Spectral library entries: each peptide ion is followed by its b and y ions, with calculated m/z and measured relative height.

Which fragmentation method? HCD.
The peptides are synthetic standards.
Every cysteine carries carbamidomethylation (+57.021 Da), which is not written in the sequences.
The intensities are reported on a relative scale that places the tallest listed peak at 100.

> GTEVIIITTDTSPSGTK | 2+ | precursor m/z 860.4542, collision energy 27
[147.113, 11](y_1) [159.076, 6](b_2) [288.119, 40](b_3)
[305.182, 7](y_3) [387.187, 70](b_4) [489.267, 42](y_5)
[500.271, 51](b_5) [576.299, 17](y_6) [613.356, 40](b_6)
[677.346, 23](y_7) [726.440, 15](b_7) [792.373, 22](y_8)
[893.421, 50](y_9) [994.469, 100](y_10) [1107.553, 97](y_11)
[1220.637, 77](y_12) [1333.721, 33](y_13) [1432.789, 7](y_14)

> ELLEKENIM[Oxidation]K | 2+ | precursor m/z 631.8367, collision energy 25
[147.113, 23](y_1) [243.134, 79](b_2) [294.148, 33](y_2)
[356.218, 17](b_3) [389.710, 6](y_6++) [407.232, 7](y_3)
[428.724, 1](b_7++) [454.231, 9](y_7++) [485.261, 16](b_4)
[485.266, 16](b_8++) [510.773, 100](y_8++) [521.275, 15](y_4)
[558.784, 4](b_9++) [567.315, 43](y_9++) [613.356, 3](b_5)
[650.318, 32](y_5) [742.398, 7](b_6) [778.413, 39](y_6)
[856.441, 8](b_7) [907.455, 44](y_7) [969.525, 15](b_8)
[1020.539, 33](y_8) [1116.561, 12](b_9) [1133.623, 1](y_9)

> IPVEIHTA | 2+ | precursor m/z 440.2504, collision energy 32
[191.103, 15](y_2) [211.144, 7](b_2) [310.213, 1](b_3)
[328.162, 27](y_3) [335.182, 1](y_6++) [345.203, 2](b_6++)
[383.708, 100](y_7++) [395.727, 1](b_7++) [439.255, 11](b_4)
[441.246, 9](y_4) [570.288, 29](y_5) [669.357, 28](y_6)
[689.398, 1](b_6) [766.409, 21](y_7)

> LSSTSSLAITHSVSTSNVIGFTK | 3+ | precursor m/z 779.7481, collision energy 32
[147.113, 15](y_1) [201.123, 97](b_2) [248.160, 47](y_2)
[288.155, 17](b_3) [395.229, 21](y_3) [452.250, 100](y_4)
[565.334, 55](y_5) [664.403, 14](y_6) [688.862, 39](y_13++)
[739.386, 29](y_14++) [747.388, 6](b_8) [778.446, 18](y_7)
[780.399, 54](b_16++) [795.928, 21](y_15++) [831.446, 47](y_16++)
[865.478, 26](y_8) [887.989, 32](y_17++) [931.505, 30](y_18++)
[966.525, 30](y_9) [975.021, 56](y_19++) [1025.544, 27](y_20++)
[1053.557, 79](y_10) [1069.060, 85](y_21++) [1112.576, 85](y_22++)
[1152.626, 39](y_11) [1239.658, 82](y_12) [1376.717, 42](y_13)
[1477.765, 54](y_14) [1590.849, 12](y_15) [1661.886, 14](y_16)

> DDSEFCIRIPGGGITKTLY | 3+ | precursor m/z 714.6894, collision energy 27
[182.081, 15](y_1) [231.061, 34](b_2) [295.165, 2](y_2)
[318.093, 19](b_3) [396.213, 2](y_3) [447.136, 20](b_4)
[503.782, 76](y_10++) [512.214, 29](b_8++) [524.308, 4](y_4)
[560.324, 4](y_11++) [568.756, 5](b_9++) [594.204, 10](b_5)
[617.282, 3](b_10++) [625.356, 11](y_5) [638.375, 56](y_12++)
[694.917, 39](y_13++) [702.814, 2](b_13++) [738.440, 1](y_6)
[754.235, 6](b_6) [759.356, 1](b_14++) [774.932, 76](y_14++)
[795.461, 3](y_7) [848.466, 100](y_15++) [852.483, 5](y_8)
[867.319, 3](b_7) [909.504, 13](y_9) [912.987, 23](y_16++)
[956.503, 31](y_17++) [980.993, 3](b_18++) [1006.557, 41](y_10)
[1023.420, 14](b_8) [1136.504, 23](b_9)

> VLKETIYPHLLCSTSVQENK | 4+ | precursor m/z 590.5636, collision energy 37
[147.113, 29](y_1) [213.160, 29](b_2) [259.632, 4](y_4++)
[261.156, 91](y_2) [309.166, 9](y_5++) [341.255, 11](b_3)
[342.718, 2](b_6++) [361.206, 2](b_9+++) [390.198, 40](y_3)
[398.901, 5](b_10+++) [424.250, 3](b_7++) [436.596, 2](b_11+++)
[470.297, 29](b_4) [518.257, 84](y_4) [541.306, 68](b_9++)
[571.345, 24](b_5) [597.848, 42](b_10++) [617.325, 62](y_5)
[654.390, 25](b_11++) [684.429, 28](b_6) [704.357, 100](y_6)
[708.351, 7](y_12++) [734.405, 13](b_12++) [756.877, 3](y_13++)
[805.405, 13](y_7) [847.492, 17](b_7) [892.437, 5](y_8)
[944.545, 5](b_8) [1081.604, 6](b_9) [1194.688, 2](b_10)
[1307.772, 2](b_11)